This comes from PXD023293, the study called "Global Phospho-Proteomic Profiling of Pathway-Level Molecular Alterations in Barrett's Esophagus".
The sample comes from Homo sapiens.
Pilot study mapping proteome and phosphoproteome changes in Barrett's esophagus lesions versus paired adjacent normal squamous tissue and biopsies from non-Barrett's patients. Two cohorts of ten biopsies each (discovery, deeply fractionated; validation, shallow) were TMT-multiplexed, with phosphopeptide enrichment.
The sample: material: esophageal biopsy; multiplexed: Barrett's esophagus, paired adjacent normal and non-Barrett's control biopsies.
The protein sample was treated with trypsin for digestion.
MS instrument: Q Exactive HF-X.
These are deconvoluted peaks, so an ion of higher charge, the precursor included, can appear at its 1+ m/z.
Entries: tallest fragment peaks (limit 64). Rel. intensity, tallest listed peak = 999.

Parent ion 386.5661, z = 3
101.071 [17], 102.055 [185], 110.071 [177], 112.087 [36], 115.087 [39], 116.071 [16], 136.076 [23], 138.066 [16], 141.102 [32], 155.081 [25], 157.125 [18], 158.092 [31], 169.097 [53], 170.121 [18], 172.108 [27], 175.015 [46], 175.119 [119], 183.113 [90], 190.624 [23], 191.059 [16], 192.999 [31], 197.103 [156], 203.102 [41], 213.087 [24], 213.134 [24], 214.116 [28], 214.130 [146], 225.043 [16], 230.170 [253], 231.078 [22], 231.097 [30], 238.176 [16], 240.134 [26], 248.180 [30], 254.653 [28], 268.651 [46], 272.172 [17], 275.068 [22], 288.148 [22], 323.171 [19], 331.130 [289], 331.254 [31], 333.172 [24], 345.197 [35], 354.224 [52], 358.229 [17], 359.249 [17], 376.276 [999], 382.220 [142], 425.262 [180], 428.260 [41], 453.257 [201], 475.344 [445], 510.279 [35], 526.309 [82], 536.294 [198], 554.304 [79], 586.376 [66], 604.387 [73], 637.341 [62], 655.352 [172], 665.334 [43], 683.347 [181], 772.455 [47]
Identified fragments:
- 376.276: y1+ +K(+229.16)
- 475.344: y2+ +V
- 238.176: y2++
- 604.387: y3+ +E
- 214.130: b2+ +GR
- 382.220: b4+ +PA
- 453.257: b5+ +A
- 554.304: b6+ +T
- 683.347: b7+ +E
- 359.249: y1-NH3+
- 586.376: y3-H2O+
- 197.103: b2-NH3+
- 536.294: b6-H2O+
- 268.651: b6-H2O++
- 665.334: b7-H2O+
- 333.172: b7-H2O++
- 354.224: a4+
- 425.262: a5+
- 526.309: a6+
- 655.352: a7+
- 141.102: int(PA-CO)
- 169.097: int(PA)
- 203.102: int(TE-CO)
- 213.087: int(TE-H2O)
- 231.097: int(TE)
- 240.134: int(PAA)
- 102.055: imm(E)
- 112.087: imm(R-NH3)
- 230.170: intact tag
Best hit: GRPAATEVK(+229.16)
Estimated confidence: 0.99
Formula: C47[13C]4H89N14[15N]O15; Explained intensity: 73%; Bonds covered: 6 of 8; Source protein: PC4 and SFRS1-interacting protein (PSIP1, O75475); Species: Homo sapiens; Precursor neutral mass: 1156.676 Da; Residues whose order the peaks leave open: G1-R2, P3-A4